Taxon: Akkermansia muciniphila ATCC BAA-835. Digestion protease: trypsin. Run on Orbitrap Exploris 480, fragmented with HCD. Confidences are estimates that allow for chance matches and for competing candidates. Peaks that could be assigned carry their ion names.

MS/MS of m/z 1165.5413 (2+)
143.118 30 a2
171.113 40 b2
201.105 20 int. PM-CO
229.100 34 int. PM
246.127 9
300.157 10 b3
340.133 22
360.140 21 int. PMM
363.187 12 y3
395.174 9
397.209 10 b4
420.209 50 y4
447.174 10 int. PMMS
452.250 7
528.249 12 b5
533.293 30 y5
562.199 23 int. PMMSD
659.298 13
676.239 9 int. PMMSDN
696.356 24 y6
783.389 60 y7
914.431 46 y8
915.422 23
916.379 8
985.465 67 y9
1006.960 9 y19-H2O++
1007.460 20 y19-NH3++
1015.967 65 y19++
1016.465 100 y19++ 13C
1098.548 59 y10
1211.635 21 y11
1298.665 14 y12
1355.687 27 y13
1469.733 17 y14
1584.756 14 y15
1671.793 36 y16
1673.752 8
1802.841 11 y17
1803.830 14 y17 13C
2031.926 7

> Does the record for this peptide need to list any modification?
Negative.

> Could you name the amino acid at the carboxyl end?
Lysine [K].

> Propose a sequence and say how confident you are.
AVEPMMSDNGSILAMSYLGSEK
Probability correct: 0.99

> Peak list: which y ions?
y3, y4, y5, y6, y7, y8, y9, y10, y11, y12, y13, y14, y15, y16, y17 and y19.

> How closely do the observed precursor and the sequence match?
+1.7 ppm, based on a calculated m/z of 1165.5393.

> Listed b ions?
b2, b3, b4 and b5.